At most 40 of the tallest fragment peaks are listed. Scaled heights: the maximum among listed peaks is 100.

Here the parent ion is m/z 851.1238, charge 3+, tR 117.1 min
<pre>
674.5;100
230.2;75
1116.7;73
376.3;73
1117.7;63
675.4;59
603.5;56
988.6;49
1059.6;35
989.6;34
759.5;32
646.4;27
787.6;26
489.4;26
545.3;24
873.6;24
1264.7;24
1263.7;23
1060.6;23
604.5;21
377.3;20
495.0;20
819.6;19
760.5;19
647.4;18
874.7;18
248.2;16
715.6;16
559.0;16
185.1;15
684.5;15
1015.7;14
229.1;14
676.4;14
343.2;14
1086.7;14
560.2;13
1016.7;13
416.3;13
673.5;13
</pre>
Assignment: [TMT6plex]-WETLNDAGFTTANNIANLK[TMT6plex]
Confidence in the match: firm
Runners-up: none
Modified residues: a TMT 6/10/11-plex tag on the N-terminus and a TMT 6/10/11-plex tag on K19; Bonds covered: 16 of 18; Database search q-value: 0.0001; Protein: Cyclin-dependent kinase 2-interacting protein (CINP, Q9BW66); Protein's organism: Homo sapiens; Stretches of unproven order: none
Interpreted peaks: 376.3 y1; 377.3 y1 isotope; 416.3 b1; 489.4 y2; 495.0 b6++; 545.3 b2; 559.0 b8++; 603.5 y3; 604.5 y3 isotope; 646.4 b3; 674.5 y4; 759.5 b4; 760.5 b4 isotope; 787.6 y5; 873.6 b5; 988.6 b6; 989.6 b6 isotope; 1015.7 y7; 1059.6 b7; 1060.6 b7 isotope; 1086.7 y8; 1116.7 b8; 1117.7 b8 isotope; 1263.7 b9

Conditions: Taxon: Homo sapiens. The digestion used trypsin. Peptides were fragmented with HCD and the spectra were recorded on Orbitrap Fusion. The fragment scans are low resolution (about ±0.5 m/z).